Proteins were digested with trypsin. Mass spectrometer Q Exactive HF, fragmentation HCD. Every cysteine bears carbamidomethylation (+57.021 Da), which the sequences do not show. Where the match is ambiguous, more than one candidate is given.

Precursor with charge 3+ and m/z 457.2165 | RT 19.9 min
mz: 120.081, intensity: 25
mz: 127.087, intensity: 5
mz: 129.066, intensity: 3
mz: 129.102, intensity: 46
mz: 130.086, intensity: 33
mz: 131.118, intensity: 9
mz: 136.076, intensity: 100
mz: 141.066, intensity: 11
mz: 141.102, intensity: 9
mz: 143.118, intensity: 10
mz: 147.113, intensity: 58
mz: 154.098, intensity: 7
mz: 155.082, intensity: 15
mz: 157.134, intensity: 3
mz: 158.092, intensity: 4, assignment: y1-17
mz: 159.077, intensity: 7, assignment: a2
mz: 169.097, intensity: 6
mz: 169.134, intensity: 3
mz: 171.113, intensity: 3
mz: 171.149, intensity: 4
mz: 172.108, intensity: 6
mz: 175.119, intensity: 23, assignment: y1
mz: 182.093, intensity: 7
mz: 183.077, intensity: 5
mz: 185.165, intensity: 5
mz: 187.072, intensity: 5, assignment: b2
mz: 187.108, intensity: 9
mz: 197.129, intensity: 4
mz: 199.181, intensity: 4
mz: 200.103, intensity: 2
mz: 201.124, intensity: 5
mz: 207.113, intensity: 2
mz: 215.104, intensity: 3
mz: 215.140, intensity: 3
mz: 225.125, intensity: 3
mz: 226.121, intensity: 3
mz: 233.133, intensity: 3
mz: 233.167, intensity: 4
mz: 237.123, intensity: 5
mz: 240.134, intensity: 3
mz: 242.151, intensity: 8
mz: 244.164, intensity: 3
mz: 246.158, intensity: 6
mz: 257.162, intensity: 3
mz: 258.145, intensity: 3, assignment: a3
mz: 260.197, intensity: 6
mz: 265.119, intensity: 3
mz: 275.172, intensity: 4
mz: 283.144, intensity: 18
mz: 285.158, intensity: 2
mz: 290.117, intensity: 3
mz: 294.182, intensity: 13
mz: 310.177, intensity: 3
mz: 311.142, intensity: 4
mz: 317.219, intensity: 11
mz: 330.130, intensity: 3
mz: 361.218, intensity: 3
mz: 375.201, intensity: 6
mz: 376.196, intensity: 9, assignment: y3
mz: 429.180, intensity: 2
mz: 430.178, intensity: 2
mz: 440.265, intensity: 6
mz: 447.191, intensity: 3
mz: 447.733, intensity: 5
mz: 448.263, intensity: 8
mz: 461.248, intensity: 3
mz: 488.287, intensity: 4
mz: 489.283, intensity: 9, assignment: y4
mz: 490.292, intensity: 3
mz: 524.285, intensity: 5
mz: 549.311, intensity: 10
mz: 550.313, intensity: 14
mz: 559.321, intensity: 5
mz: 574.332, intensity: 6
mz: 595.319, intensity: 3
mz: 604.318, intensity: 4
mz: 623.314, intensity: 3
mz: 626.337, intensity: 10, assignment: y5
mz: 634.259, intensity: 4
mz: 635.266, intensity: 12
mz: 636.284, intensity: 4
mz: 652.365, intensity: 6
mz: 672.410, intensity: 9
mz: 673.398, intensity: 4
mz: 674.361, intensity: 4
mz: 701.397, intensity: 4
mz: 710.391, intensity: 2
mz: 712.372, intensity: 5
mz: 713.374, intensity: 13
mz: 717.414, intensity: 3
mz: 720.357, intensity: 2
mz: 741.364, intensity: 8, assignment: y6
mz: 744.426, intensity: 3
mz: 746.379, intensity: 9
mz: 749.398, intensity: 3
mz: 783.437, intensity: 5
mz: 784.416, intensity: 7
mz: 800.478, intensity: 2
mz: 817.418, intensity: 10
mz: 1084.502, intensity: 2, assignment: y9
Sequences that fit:
#1 ADVDDIDHLSNR: 90%
Modifications: none
Molecular formula: C55H88N18O23
Theoretical neutral mass: 1368.6270 Da
Precursor mass error: +0.5 ppm
Bond coverage: 7 of 11
Measured neutral mass: 1368.628 Da